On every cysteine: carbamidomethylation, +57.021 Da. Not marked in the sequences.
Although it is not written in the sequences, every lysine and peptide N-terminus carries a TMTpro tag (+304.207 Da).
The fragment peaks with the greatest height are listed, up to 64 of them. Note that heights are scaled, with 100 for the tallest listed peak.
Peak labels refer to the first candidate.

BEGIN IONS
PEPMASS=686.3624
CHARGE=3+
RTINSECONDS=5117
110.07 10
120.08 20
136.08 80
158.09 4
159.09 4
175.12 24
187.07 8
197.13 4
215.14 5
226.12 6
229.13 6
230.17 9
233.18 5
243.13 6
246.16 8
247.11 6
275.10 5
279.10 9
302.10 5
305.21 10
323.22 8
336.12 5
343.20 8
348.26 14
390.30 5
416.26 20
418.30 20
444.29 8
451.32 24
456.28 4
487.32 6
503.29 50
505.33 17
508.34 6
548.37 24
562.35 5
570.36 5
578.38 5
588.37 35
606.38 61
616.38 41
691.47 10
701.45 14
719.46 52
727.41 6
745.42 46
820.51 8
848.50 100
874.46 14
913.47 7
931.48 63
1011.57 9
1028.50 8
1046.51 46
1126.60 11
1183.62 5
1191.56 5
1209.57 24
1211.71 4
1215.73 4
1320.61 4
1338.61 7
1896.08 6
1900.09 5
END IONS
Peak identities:
imm Y 136.08
y1-NH3 158.09
y1 175.12
int GE 187.07
int TL-H2O 197.13
int TL 215.14
y2-NH3 229.13
int LE 243.13
y2 246.16
int YD 279.10
int DGE 302.10
cleaved tag 305.21
int YDG 336.12
a1 390.30
y4 416.26
b1 418.30
b2-H2O 487.32
y5 503.29
b2 505.33
a3 578.38
b3-H2O 588.37
b3 606.38
y6 616.38
a4 691.47
b4-H2O 701.45
b4 719.46
y7-H2O 727.41
y7 745.42
a5 820.51
b5 848.50
y8 874.46
y9-H2O 913.47
y9 931.48
b6 1011.57
y10-H2O 1028.50
y10 1046.51
b7 1126.60
b8 1183.62
y11-H2O 1191.56
y11 1209.57
y12-H2O 1320.61
y12 1338.61
Best candidate: LSTLEYDGEEISGLAR (secure, 99%)
Intensity explained: 82% | Bond coverage: 14 of 15 | Protein match: Semaphorin 6D (Sema6d, A0A0G2JZC4) | Residues: 150-165 | Protein's organism: Rattus norvegicus | Precursor neutral mass: 2056.065 Da

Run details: The material is from Rattus norvegicus. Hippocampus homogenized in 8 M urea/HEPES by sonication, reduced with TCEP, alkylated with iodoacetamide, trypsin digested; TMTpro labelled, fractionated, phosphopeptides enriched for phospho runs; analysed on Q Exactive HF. The digestion used trypsin. Instrument | Q Exactive HF.